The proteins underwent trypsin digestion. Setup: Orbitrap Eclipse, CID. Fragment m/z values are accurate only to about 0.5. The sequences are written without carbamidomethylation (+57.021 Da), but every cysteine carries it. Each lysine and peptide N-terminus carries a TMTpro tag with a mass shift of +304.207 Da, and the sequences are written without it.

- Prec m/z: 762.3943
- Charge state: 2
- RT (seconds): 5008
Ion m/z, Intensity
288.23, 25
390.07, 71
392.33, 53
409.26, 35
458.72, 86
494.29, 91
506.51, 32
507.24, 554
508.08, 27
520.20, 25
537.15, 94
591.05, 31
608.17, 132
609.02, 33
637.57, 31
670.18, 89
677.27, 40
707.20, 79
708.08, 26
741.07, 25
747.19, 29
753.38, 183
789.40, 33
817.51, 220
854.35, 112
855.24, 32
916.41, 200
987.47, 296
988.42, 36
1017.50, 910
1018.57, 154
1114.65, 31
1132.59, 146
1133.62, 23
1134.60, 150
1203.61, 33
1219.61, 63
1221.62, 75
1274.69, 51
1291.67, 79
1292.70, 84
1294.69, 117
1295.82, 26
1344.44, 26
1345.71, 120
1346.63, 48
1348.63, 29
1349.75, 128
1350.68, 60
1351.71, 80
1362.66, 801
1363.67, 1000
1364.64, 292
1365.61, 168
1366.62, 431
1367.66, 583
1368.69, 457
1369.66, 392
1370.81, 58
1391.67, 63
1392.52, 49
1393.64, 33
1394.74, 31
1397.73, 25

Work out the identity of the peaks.
390.07 y4, 537.15 y5 +F, 608.17 y6 +A, 707.20 y7 +V, 854.35 y8 +F, 1017.50 y9 +Y, 1132.59 y10 +D, 392.33 b1 +S, 507.24 b2 +D, 670.18 b3 +Y, 817.51 b4 +F, 916.41 b5 +V, 987.47 b6 +A, 1134.60 b7 +F, 1221.62 b8 +S, 1292.70 b9 +A, 1349.75 b10 +G, 520.20 y5-NH3, 1203.61 b8-H2O, 1274.69 b9-H2O, 789.40 a4, 753.38 precursor-H2O²⁺, 508.08 b2 isotope, 609.02 y6 isotope, 708.08 y7 isotope, 855.24 y8 isotope, 988.42 b6 isotope, 1018.57 y9 isotope, 1133.62 y10 isotope, 1350.68 b10 isotope

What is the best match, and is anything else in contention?
SDYFVAFSAGR - 99%